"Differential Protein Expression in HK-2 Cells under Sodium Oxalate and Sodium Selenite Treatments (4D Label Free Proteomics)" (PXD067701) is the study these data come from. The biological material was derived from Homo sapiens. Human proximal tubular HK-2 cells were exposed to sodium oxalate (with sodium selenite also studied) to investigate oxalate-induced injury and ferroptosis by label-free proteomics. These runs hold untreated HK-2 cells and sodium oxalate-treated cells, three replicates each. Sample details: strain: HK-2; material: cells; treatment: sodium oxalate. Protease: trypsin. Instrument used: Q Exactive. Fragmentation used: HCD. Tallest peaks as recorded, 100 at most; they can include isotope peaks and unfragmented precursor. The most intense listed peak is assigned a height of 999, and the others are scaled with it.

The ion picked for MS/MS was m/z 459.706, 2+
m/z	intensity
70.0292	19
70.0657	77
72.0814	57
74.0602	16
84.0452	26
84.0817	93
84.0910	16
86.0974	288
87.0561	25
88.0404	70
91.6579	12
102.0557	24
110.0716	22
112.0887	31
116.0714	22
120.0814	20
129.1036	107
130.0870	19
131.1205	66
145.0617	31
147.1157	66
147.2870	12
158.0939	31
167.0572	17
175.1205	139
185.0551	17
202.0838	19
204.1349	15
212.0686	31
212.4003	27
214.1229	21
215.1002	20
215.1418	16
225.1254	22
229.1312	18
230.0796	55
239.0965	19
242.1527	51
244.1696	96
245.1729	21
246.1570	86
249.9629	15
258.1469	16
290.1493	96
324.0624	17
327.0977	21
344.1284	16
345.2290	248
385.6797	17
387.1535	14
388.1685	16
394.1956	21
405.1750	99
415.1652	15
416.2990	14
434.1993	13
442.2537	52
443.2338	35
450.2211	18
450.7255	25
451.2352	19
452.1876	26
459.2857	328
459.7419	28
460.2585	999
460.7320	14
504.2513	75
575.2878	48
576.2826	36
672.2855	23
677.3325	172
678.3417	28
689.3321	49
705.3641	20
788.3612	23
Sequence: DNNAVDDR - confident
PTMs: none | Calculated monoisotopic mass: 917.3839 Da | Explained intensity: 20% | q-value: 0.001 | Residues whose order the peaks leave open: D1-N2
Ions assigned: 72.0814 (Imm-V), 87.0561 (Imm-N), 88.0404 (a1), 112.0887 (Imm-R-NH3), 158.0939 (y1-NH3), 175.1205 (y1), 202.0838 (a2), 212.0686 (b2-H2O), 230.0796 (b2), 290.1493 (y2), 327.0977 (b3-NH3), 344.1284 (b3), 405.1750 (y3), 415.1652 (b4), 504.2513 (y4), 575.2878 (y5), 689.3321 (y6)